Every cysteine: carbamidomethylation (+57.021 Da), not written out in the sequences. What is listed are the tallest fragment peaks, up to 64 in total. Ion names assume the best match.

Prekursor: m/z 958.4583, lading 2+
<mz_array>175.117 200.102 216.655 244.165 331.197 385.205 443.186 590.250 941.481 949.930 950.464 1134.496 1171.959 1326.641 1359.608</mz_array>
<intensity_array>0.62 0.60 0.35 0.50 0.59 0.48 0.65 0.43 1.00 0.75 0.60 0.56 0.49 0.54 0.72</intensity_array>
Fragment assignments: y2 +PK at 244.165, y3 +S at 331.197, b2 +AQ at 200.102, b4 +NE at 443.186, b5 +F at 590.250
Top candidate: AQNEFKDEAQSLSHSPK
Reliability: 90%
Mods: none
Calculated monoisotopic mass: 1914.9072 Da
Intensity explained: 31%
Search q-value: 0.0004
Protein match: PDZ domain-containing protein 8 (PDZD8, Q8NEN9)
Precursor neutral mass: 1914.902 Da
Stretches of unproven order: A1-Q2, N3-E4, K6-H14, P16-K17

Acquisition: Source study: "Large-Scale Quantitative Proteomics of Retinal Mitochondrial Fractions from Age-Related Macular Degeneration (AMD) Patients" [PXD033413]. Organism of origin: Homo sapiens. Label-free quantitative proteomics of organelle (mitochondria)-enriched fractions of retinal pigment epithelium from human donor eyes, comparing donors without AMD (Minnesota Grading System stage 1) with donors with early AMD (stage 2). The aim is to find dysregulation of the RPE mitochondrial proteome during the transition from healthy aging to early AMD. The sample: material: retinal pigment epithelium, organelle-enriched fraction; clinical group: no AMD (Minnesota Grading System stage 1). The proteins had been digested by trypsin. Spectra were acquired on Orbitrap Fusion Lumos.